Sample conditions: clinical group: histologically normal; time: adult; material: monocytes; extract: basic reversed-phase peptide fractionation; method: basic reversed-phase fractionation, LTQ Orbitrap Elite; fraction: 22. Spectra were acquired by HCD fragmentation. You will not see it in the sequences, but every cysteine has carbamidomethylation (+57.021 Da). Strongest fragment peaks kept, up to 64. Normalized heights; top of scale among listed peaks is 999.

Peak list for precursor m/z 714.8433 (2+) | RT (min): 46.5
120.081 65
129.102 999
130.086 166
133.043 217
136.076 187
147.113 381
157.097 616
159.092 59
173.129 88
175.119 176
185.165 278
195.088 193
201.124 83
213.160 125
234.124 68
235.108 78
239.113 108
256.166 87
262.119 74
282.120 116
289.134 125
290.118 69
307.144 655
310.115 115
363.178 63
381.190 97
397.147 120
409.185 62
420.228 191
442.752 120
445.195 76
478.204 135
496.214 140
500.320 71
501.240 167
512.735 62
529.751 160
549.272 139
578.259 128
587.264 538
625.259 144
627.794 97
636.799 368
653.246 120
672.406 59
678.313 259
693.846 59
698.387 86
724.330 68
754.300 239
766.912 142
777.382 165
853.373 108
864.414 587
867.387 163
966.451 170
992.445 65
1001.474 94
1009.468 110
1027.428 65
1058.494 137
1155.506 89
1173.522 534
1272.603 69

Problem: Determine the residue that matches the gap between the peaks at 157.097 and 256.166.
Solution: The residue mass of valine (V) is 99.068, which matches the gap of 99.069.

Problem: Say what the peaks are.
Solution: y1 +K = 147.113, y2 +C = 307.144, y3 +L = 420.228, y4 +E = 549.272, y5 +E = 678.313, y6 +V = 777.382, y7 +S = 864.414, y8 +H = 1001.474, y8^2 = 501.240, y9 +G = 1058.494, y9^2 = 529.751, y10 +D = 1173.522, y10^2 = 587.264, y11^2 +V = 636.799, b1 +[+43.0058]-I = 157.097, b2 +V = 256.166, b9 = 1009.468, y1-NH3 = 130.086, y2-H2O = 289.134, y2-NH3 = 290.118, y10-H2O = 1155.506, y10-H2O^2 = 578.259, y11-H2O^2 = 627.794, a1 = 129.102, internal-GH = 195.088, internal-GHS = 282.120, internal-DGH = 310.115, internal-GHSV = 381.190, internal-DGHS = 397.147, internal-VDGH = 409.185, internal-SVEE = 445.195, imm. C(cam) = 133.043

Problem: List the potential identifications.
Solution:
  [+43.0058]-IVDGHSVEELCK	confident, 99%

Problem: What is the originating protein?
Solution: Transketolase (TKT, P29401), residues 215 to 226.